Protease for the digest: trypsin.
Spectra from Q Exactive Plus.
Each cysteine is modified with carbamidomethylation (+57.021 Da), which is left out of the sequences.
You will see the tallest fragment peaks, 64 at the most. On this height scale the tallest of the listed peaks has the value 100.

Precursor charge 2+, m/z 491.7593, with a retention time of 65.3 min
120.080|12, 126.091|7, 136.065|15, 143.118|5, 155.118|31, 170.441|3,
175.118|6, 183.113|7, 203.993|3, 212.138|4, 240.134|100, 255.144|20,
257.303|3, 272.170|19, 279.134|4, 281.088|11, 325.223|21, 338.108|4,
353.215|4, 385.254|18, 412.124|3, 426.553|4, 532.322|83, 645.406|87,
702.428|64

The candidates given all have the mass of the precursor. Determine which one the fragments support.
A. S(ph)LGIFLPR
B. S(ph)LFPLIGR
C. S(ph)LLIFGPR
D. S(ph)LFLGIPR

Answer: A
How many b and y ions match? 8 for A, 3 for B, 4 for C and 5 for D.

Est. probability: 0.99
Fragment annotation: 120.080: imm(F), 175.118: y1, 183.113: b2-98, 240.134: b3-98, 255.144: y2-17, 272.170: y2, 281.088: b2, 338.108: b3, 353.215: b4-98, 385.254: y3, 532.322: y4, 645.406: y5, 702.428: y6